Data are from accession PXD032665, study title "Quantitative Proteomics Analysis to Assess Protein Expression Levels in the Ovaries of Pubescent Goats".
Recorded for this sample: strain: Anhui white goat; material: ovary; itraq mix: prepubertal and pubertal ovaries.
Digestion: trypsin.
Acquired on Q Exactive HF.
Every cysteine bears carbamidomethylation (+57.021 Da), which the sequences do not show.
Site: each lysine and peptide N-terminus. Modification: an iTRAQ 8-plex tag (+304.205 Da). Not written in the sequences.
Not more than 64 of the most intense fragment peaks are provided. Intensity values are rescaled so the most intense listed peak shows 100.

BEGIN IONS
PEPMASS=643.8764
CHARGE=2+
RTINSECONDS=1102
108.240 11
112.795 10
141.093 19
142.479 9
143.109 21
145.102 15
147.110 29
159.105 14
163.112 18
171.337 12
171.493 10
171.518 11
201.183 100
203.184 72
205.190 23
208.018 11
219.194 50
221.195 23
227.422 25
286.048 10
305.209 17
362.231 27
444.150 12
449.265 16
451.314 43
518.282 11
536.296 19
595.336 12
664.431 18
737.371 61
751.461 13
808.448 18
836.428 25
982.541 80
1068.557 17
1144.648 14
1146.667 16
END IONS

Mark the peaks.
whole tag 305.209
b1 362.231
b2 449.265
y1 451.314
b3-H2O 518.282
b3 536.296
y4 664.431
b6 737.371
y5 751.461
a7 808.448
b7 836.428

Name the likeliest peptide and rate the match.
{"GSSSGGVK": "almost certain, 99%"}

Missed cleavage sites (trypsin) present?
Zero missed sites.